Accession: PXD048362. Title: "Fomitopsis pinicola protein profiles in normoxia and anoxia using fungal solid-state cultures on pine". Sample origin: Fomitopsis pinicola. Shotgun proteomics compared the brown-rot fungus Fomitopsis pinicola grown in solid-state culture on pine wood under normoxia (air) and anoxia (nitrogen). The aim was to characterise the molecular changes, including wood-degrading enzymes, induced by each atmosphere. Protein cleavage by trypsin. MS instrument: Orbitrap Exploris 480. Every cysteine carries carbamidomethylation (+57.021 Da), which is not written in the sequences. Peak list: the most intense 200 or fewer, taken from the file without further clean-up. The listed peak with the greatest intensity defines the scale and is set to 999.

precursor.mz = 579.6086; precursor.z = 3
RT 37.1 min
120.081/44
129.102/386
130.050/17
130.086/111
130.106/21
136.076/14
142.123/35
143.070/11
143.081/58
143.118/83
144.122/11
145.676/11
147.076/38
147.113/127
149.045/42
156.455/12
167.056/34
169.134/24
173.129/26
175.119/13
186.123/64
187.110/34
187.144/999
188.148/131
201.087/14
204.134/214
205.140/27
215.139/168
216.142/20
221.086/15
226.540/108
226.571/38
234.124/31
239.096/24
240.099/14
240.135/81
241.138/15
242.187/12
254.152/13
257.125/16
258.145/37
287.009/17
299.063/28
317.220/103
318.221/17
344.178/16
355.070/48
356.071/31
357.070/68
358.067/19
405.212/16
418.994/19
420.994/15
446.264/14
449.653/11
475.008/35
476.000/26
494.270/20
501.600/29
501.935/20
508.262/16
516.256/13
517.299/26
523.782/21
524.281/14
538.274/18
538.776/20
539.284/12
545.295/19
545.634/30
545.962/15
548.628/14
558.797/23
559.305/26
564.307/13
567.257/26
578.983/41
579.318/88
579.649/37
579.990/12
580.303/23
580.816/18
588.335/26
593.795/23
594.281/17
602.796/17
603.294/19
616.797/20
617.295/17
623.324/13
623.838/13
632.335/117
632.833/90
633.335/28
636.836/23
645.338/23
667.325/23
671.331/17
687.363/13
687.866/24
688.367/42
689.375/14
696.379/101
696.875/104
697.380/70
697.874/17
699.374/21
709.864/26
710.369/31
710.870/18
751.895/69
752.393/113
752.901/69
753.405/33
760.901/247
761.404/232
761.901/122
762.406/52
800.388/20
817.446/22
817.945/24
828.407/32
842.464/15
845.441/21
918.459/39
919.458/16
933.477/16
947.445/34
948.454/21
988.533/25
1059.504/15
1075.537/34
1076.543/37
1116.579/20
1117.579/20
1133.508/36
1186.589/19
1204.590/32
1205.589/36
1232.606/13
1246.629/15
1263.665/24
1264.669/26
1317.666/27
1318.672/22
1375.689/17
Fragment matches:
129.102: y1-18
147.113: y1
130.086: y1-17
143.081: b2
120.081: imm F
258.145: y2-17
1133.508: y10
828.407: y7
567.257: y10^2
667.325: y12^2
130.106: y1-18+i
616.797: y11^2
617.295: y11^2+i
257.125: b3
Top candidate: AANFTVSSMHGEMVQK
How sure: highly likely, 90%
Modified residues: none | Elemental formula: C73H117N21O24S2 | Calculated monoisotopic mass: 1735.8022 Da | Intensity explained: 14% | Bonds covered: 7 of 15 | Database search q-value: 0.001 | Measured neutral mass: 1735.804 Da